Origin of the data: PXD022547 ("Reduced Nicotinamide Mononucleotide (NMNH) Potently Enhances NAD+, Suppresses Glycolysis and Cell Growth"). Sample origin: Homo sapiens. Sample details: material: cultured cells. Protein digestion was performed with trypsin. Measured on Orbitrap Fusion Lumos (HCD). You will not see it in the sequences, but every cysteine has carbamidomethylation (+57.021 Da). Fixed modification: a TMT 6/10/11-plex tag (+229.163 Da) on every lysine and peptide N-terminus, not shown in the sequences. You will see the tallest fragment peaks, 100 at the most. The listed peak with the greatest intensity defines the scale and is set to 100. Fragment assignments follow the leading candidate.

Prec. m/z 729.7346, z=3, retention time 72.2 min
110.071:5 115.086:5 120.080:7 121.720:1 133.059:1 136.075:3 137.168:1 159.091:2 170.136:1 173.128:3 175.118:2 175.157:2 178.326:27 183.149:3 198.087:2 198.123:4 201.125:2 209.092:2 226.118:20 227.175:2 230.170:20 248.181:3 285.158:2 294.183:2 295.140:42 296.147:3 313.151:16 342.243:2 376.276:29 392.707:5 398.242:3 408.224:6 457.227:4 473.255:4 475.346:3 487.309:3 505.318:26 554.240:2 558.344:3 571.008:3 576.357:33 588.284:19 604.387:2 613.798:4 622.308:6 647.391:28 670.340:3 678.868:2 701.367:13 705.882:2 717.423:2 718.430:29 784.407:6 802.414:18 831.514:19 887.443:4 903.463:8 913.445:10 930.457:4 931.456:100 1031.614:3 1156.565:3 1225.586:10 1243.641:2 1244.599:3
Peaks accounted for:
- internal SI-CO, 173.13
- internal PQ-CO, 198.12
- internal SI, 201.13
- internal PQ, 226.12
- internal IL, 227.18
- whole tag, 230.17
- internal PQS-H2O, 295.14
- internal PQS, 313.15
- y(1), 376.28
- b(2), 473.26
- y(2)-H2O, 487.31
- y(2), 505.32
- y(3)-H2O, 558.34
- y(3), 576.36
- b(3), 588.28
- y(4), 647.39
- b(4), 701.37
- y(5), 718.43
- b(5)-H2O, 784.41
- b(5), 802.41
- y(6), 831.51
- a(6), 903.46
- b(6)-H2O, 913.45
- b(6), 931.46
- b(8), 1156.57
- b(9)-H2O, 1225.59
Peptide call: NEDITEPQSILAAAEK, confident, 99%
Chemical formula: C89[13C]8H161N21[15N]2O33; Explained intensity: 77%; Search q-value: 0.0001; Protein match: Glutathione S-transferase kappa 1 (GSTK1, Q9Y2Q3); Neutral mass: 2186.182 Da; Stretches of unproven order: N1-E2, P7-Q8, S9-I10